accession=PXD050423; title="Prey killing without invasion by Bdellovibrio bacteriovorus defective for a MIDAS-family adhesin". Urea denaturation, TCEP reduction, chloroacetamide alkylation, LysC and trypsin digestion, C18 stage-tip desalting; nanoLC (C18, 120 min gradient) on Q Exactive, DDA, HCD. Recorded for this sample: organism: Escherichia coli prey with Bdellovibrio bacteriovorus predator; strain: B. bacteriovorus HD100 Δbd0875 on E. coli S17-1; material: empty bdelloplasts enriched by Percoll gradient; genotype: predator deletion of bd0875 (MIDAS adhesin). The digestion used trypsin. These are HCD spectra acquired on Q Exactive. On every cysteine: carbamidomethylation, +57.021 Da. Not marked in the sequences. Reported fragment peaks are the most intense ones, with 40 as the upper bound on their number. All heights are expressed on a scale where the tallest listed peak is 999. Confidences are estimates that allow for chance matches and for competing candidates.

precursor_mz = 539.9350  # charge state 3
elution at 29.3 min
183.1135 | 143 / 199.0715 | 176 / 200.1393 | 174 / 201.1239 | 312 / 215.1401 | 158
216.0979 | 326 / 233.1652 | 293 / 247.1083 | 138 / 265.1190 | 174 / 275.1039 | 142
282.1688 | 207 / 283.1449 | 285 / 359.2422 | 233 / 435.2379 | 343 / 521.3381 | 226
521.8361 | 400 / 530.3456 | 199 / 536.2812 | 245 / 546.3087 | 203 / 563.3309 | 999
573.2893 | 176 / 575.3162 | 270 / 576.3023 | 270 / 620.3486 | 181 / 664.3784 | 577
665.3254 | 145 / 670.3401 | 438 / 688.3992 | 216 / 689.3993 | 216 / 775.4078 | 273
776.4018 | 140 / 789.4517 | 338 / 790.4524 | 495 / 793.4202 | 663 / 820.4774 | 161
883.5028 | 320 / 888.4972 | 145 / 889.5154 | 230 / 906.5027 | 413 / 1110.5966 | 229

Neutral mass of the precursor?
1616.783 Da, calculated as (m/z − 1.00728) × 3.

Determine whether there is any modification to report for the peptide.
No modifications to list.

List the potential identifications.
TNEYGFLETPYRK (very strong, 99%)

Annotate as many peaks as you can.
199.0715  b2-NH3
216.0979  b2
282.1688  y4++
546.3087  y4-NH3
563.3309  y4
664.3784  y5
775.4078  y6-H2O
793.4202  y6
888.4972  y7-H2O
906.5027  y7
1110.5966  y9

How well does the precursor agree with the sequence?
The calculated m/z comes out at 539.9351, for an error of -0.2 ppm.

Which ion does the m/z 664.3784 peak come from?
You are looking at y5 at m/z 664.3784, which corresponds to the last 5 residues (TPYRK), charge 1+.